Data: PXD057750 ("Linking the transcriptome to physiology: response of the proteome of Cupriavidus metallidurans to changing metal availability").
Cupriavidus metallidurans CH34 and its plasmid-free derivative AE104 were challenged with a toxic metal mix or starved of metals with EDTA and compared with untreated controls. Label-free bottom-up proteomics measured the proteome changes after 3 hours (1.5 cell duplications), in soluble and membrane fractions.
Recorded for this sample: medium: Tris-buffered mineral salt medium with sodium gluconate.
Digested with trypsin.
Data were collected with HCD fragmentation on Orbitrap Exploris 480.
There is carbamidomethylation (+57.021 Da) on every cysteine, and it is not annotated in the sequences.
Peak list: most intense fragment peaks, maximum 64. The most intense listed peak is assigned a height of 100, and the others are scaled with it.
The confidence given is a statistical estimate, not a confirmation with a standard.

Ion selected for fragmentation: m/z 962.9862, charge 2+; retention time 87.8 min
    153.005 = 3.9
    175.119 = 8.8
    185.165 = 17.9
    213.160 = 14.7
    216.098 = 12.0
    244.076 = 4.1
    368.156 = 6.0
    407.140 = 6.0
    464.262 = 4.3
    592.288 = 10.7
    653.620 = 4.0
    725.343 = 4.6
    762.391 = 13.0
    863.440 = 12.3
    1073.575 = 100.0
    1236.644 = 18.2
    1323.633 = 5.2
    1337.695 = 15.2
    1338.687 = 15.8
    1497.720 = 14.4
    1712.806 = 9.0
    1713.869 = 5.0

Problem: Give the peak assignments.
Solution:
- 175.119: y1+ +R
- 592.288: y5+
- 762.391: y7+ +GI
- 863.440: y8+ +T
- 1073.575: y10+ +PL
- 1236.644: y11+ +Y
- 1337.695: y12+ +T
- 1497.720: y13+ +C
- 1712.806: y15+ +SQ
- 213.160: b2+ +IV
- 185.165: a2+
- 216.098: int SQ
- 1338.687: y12+ isotope

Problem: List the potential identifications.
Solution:
#1 IVSQCTYPLTGIGCVTR, probability 99%

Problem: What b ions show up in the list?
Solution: b2.

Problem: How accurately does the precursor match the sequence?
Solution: The error is +1.7 ppm, given a calculated m/z of 962.9846.

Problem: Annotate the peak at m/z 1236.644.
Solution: The ion observed at m/z 1236.644 is y11+. It represents the last 11 residues (YPLTGIGCVTR), charge 1+.

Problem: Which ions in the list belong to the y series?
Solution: y1, y5, y7, y8, y10, y11, y12, y13 and y15.